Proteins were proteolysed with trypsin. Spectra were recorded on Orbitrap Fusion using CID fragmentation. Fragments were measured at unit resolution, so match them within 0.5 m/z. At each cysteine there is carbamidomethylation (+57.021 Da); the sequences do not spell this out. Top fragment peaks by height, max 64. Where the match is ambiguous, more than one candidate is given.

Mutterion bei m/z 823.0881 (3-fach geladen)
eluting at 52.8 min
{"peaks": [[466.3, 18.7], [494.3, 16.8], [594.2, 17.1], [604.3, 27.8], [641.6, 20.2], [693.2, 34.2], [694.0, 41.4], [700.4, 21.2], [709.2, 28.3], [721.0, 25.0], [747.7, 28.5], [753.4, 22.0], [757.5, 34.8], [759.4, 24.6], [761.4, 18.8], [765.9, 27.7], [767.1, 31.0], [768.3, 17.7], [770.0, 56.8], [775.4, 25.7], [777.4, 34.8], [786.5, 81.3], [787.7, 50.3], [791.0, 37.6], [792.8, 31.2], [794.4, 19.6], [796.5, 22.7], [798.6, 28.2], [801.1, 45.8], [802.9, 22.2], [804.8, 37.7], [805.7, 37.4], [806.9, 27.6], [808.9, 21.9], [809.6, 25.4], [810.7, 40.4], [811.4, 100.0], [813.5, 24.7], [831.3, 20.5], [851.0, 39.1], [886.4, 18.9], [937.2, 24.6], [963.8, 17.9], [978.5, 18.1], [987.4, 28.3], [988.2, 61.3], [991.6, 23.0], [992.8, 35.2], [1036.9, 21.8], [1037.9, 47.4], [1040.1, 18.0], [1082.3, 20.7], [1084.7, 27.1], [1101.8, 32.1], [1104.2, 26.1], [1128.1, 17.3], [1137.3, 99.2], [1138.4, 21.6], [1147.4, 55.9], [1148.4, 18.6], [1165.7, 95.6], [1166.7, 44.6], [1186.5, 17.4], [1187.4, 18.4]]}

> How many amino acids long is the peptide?
Residues: 23.

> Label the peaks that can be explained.
604.3 is y5, 693.2 is y12 2+, 786.5 is y14 2+ +AD, 851.0 is y15 2+ +E, 937.2 is y17 2+ +GD, 987.4 is y18 2+ +T, 1036.9 is y19 2+ +V, 1101.8 is y20 2+ +E, 1137.3 is y21 2+ +A, 1165.7 is y22 2+ +G, 494.3 is b5, 767.1 is b8 +TGD, 1082.3 is b11 +EAD, 747.7 is b15 2+, 811.4 is b16 2+ +K, 1147.4 is b22 2+, 777.4 is y22 3+ or y14-H2O 2+, 768.3 is b8 M+1

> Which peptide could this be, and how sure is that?
1) HGAEVTGDEADALRAKIESNLDR - 99%

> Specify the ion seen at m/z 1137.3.
Assignment for m/z 1137.3: y21 2+, i.e. the last 21 residues (AEVTGDEADALRAKIESNLDR), charge 2+.

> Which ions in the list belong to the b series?
b5, b8, b11, b15, b16 and b22.